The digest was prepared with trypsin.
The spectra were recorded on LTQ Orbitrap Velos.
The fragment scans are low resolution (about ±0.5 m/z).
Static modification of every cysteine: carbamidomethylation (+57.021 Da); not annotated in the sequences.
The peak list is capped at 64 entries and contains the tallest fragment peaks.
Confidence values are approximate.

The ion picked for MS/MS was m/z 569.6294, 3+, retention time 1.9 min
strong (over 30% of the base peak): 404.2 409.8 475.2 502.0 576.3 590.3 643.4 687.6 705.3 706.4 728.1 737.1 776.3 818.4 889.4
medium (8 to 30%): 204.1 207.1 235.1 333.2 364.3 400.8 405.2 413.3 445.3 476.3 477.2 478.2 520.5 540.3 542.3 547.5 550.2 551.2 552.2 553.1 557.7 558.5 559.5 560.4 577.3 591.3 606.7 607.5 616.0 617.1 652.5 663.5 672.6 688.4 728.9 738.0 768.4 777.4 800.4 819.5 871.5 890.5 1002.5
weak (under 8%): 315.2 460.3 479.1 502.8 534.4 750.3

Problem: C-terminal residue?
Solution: Arginine (R).

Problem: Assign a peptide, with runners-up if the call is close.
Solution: EYAEVLIAITEYHR
Probability: 0.90
Alternatives: none

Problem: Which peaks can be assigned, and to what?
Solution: 475.2 y3; 672.6 y11^2+; 364.3 b3; 409.8 b7^2+; 617.1 b11^2+; 445.3 y7^2+ or b8^2+; 502.0 b9^2+ or y8^2+; 705.3 y5 or b6; 800.4 y6-H2O or b7-H2O; 818.4 y6 or b7; 871.5 b8-H2O or y7-H2O; 889.4 y7 or b8; 1002.5 y8 or b9; 476.3 y3 isotope

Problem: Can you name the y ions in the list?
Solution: y3 and y11.